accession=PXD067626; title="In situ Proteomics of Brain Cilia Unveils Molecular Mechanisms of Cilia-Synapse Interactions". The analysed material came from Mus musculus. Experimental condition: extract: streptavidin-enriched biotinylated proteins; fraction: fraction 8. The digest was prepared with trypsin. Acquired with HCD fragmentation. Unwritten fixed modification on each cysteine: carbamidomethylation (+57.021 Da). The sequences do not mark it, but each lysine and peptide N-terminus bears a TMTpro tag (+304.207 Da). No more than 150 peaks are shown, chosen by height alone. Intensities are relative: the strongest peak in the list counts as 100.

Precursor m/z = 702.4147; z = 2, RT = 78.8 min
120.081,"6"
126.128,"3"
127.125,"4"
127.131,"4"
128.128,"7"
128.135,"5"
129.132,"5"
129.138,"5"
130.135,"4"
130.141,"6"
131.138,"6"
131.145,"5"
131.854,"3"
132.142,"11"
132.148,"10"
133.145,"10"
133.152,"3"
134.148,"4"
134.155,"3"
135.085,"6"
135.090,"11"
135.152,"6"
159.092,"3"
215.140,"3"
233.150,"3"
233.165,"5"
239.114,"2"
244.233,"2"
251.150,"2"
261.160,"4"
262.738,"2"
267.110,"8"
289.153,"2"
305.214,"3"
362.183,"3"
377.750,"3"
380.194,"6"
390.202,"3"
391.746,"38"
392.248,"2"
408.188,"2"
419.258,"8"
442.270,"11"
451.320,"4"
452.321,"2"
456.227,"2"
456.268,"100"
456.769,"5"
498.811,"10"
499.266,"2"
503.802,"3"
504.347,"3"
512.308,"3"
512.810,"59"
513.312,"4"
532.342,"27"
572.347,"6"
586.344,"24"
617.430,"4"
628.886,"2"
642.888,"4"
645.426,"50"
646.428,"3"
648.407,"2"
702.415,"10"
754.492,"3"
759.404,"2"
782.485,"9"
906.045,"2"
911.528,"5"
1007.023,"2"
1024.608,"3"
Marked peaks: [(456.27, "b5++"), (512.81, "b6++"), (645.43, "b3+"), (391.75, "b4++"), (532.34, "b2+"), (586.34, "b7++"), (132.14, "reporter ion"), (702.42, "precursor++"), (133.15, "reporter ion"), (132.15, "reporter ion"), (782.49, "b4+"), (419.26, "b1+"), (267.11, "int HE"), (128.13, "reporter ion"), (130.14, "reporter ion"), (135.15, "reporter ion"), (120.08, "Imm-F"), (131.14, "reporter ion"), (380.19, "int IHE"), (131.15, "reporter ion"), (129.14, "reporter ion"), (129.13, "reporter ion"), (128.14, "reporter ion"), (233.17, "int LF-CO"), (456.77, "b5++ 13C"), (911.53, "b5+"), (134.15, "reporter ion"), (261.16, "int LF"), (642.89, "b8++"), (127.13, "reporter ion"), (617.43, "a3+"), (130.14, "reporter ion"), (127.13, "reporter ion"), (513.31, "b6++ 13C"), (1024.61, "b6+"), (390.20, "int ELF"), (362.18, "int IHE-H2O"), (133.15, "reporter ion"), (646.43, "b3+ 13C"), (134.16, "reporter ion"), (504.35, "a2+"), (215.14, "y2-H2O+"), (126.13, "reporter ion"), (233.15, "y2+"), (305.21, "whole tag"), (503.80, "b6-H2O++"), (754.49, "a4+"), (759.40, "y6+"), (251.15, "int IH"), (392.25, "b4++ 13C"), (239.11, "int HE-CO")]
Peptide matches:
  NIIHELFLT - 0.99
PTMs: only the fixed ones
Molecular formula: C60[13C]7H107N13[15N]2O17
Monoisotopic mass: 1402.8145 Da
Share of listed intensity explained: 86%
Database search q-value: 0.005
Source protein: Acyl-coenzyme A thioesterase 9, mitochondrial (Acot9, Q9R0X4)
Taxon: Mus musculus
Cleavage: one end was not made by the enzyme
Order taken from the database: none